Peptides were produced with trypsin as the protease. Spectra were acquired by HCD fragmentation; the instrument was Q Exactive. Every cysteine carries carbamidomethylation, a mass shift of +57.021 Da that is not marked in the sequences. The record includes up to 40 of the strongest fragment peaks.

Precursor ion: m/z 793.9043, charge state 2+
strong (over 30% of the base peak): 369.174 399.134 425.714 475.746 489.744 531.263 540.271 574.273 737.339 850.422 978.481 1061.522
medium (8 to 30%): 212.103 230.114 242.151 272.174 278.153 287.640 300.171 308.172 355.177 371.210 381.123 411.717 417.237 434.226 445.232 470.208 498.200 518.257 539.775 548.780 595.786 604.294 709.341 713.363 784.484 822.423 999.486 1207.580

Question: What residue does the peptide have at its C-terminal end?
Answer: Tyrosine, symbol Y.

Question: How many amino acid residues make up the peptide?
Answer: Length: 13 residues.

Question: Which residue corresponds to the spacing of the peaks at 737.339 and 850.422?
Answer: The interval measures 113.083 and matches leucine or isoleucine (L/I), residue mass 113.084.

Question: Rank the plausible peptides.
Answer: HGLHEYLQTQVVY 99%

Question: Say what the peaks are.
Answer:
b3 308.172
b4 445.232
b5 574.273
b6 737.339
b6++ 369.174
b7 850.422
b7++ 425.714
b8 978.481
b8++ 489.744
b9++ 540.271
b10 1207.580
b10++ 604.294
b9-H2O 1061.522
b9-H2O++ 531.263
b10-NH3++ 595.786
a4 417.237
a6 709.341
a7 822.423
internal-QT-H2O 212.103
internal-QT 230.114
internal-LQ 242.151

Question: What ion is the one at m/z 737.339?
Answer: m/z 737.339 = b6; the first 6 residues (HGLHEY), charge 1+.